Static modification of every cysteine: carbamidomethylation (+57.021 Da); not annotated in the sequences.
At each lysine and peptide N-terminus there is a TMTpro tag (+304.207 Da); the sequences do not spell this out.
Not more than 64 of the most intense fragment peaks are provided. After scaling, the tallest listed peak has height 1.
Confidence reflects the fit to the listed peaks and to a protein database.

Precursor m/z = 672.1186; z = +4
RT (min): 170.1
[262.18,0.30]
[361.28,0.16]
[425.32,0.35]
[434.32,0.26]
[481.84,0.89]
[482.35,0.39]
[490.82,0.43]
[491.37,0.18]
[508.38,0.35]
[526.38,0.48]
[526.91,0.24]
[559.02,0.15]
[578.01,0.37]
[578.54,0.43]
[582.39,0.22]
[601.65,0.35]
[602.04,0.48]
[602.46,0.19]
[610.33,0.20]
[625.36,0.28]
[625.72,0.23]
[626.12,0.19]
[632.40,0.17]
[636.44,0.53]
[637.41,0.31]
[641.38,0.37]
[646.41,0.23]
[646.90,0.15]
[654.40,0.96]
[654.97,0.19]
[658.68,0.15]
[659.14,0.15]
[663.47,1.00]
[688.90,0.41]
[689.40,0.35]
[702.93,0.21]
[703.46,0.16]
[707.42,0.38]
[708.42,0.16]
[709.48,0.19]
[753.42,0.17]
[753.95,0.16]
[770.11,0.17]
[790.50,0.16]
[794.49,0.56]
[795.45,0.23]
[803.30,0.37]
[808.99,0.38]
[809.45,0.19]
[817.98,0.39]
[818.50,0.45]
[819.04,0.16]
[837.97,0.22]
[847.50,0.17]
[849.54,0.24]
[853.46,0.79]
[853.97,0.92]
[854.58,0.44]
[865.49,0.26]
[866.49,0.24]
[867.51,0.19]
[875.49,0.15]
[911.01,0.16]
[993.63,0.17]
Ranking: {"SFAVGTLAETIQGLGAASAQFVSR": "confident, 99%"}
Modifications: only the fixed ones | Formula: C113[13C]7H194N30[15N]2O37 | Calculated mass: 2684.4458 Da | Error: -0.2 ppm | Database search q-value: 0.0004 | Neutral mass: 2684.445 Da
Ions assigned: y2 262.18 | y3 361.28 | y4 508.38 | y5 636.44 | y6 707.42 | y7 794.49 | y8 865.49 | y10 993.63 | y13²⁺ 646.41 | y14²⁺ 702.93 | y16²⁺ 817.98 | y17²⁺ 853.46 | b3 610.33 | b4 709.48 | b13²⁺ 790.50 | b15²⁺ 875.49 | b16²⁺ 911.01 | b6-H2O 849.54 | y12²⁺ or a3 582.39 | y6 M+1 708.42 | y7 M+1 795.45

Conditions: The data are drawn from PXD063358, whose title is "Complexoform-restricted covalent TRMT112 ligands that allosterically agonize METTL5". Sample species: Homo sapiens. The sample: strain: Ramos; material: cells; extract: streptavidin enrichment of probe-labelled proteins (protein-directed ABPP); method: TMT multiplex, MS3, Orbitrap; multiplexed conditions: DMSO or competitors FWG-1A, FWG-1B, FWG-2A, FWG-2B (50 µM, 3 h) followed by alkyne probes FWG-3A, FWG-3B, FWG-4A, FWG-4B (10 µM, 1 h); fraction: 01. Digested with trypsin. Fragmentation method: CID. Fragments were measured at unit resolution, so match them within 0.5 m/z.